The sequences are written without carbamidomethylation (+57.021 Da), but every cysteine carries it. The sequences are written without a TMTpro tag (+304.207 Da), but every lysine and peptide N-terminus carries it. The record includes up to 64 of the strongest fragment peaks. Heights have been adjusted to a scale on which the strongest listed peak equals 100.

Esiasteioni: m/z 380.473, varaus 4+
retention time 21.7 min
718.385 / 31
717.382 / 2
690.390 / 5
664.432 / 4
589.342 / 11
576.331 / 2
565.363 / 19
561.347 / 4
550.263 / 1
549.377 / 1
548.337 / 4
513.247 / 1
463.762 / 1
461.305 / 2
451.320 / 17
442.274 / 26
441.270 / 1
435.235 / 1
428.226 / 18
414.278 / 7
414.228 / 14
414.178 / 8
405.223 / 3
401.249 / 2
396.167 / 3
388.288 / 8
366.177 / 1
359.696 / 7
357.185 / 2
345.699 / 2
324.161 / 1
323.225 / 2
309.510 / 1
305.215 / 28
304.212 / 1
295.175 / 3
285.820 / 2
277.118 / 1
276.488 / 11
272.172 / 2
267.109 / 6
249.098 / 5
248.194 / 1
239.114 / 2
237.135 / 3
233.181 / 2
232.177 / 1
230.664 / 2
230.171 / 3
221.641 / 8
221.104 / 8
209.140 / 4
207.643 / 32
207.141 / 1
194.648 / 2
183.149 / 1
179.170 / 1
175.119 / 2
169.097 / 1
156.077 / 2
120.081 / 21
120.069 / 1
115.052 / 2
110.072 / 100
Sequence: HFEHVNK
Confidence in the match: almost certain, 99%
Other contenders: none
PTMs: only the fixed ones | Formula: C57[13C]14H109N15[15N]4O17 | Explained intensity: 74% | Bonds covered: 6 of 6 | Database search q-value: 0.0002 | Neutral mass: 1517.863 Da | Residues whose order the peaks leave open: none
Peak annotations:
imm. H	110.072
imm. F	120.081
int. HV-CO	209.140
b1++	221.641
int. HV	237.135
int. EH-CO	239.114
int. EH-H2O	249.098
int. EH	267.109
int. FE	277.118
b4+++	285.820
b2++	295.175
intact tag	305.215
b3++	359.696
int. EHV	366.177
int. FEH-H2O	396.167
y4++	401.249
int. FEH	414.178
a1+	414.278
b4++	428.226
b1+	442.274
y1+	451.320
int. FEHV	513.247
y2-NH3+	548.337
a2+	561.347
y2+	565.363
b2+	589.342
y3+	664.432
a3+	690.390
b3+	718.385

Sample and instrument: Recorded for this sample: organism: Homo sapiens; influenza A virus; strain: A549; material: cells; fraction: F13. For digestion, trypsin was used. Which fragmentation method? HCD.